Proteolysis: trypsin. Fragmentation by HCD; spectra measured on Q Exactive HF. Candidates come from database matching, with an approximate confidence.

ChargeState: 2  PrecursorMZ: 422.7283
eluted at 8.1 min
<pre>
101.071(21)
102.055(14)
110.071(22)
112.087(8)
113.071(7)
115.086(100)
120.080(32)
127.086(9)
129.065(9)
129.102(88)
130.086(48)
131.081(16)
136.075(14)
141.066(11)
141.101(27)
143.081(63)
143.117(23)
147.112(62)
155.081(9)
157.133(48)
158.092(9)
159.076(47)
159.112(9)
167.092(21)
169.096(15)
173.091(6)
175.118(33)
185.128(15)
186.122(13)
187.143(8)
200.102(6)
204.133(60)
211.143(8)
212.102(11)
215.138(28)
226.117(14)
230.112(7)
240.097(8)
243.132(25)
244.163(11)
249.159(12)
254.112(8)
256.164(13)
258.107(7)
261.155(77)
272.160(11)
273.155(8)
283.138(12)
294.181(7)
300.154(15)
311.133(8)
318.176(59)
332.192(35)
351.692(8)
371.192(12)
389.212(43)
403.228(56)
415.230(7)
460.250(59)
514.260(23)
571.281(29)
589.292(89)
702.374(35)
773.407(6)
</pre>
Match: AAIE(+57.02)AAGGK
Certainty: 70%
Other candidates: something unlisted, probability 30%
Neutral mass: 843.442 Da
What each peak is:
<pre>
101.071(21) = int. AG-CO
102.055(14) = none
110.071(22) = none
112.087(8) = none
113.071(7) = none
115.086(100) = a2
120.080(32) = none
127.086(9) = none
129.065(9) = int. AG
129.102(88) = y1-H2O
130.086(48) = y1-NH3
131.081(16) = none
136.075(14) = none
141.066(11) = none
141.101(27) = none
143.081(63) = b2
143.117(23) = none
147.112(62) = y1
155.081(9) = none
157.133(48) = int. AI-CO
158.092(9) = none
159.076(47) = none
159.112(9) = none
167.092(21) = none
169.096(15) = none
173.091(6) = none
175.118(33) = none
185.128(15) = int. AI
186.122(13) = y2-H2O
187.143(8) = none
200.102(6) = int. AAG
204.133(60) = y2
211.143(8) = none
212.102(11) = none
215.138(28) = none
226.117(14) = none
230.112(7) = int. E(+57.02)A-CO
240.097(8) = int. E(+57.02)A-H2O
243.132(25) = none
244.163(11) = none
249.159(12) = none
254.112(8) = none
256.164(13) = b3
258.107(7) = int. E(+57.02)A
261.155(77) = y3
272.160(11) = int. IE(+57.02)-CO
273.155(8) = none
283.138(12) = none
294.181(7) = none
300.154(15) = int. IE(+57.02)
311.133(8) = none
318.176(59) = none
332.192(35) = y4
351.692(8) = y7++
371.192(12) = int. AIE(+57.02)
389.212(43) = none
403.228(56) = y5
415.230(7) = none
460.250(59) = none
514.260(23) = none
571.281(29) = y6-H2O
589.292(89) = y6
702.374(35) = y7
773.407(6) = y8
</pre>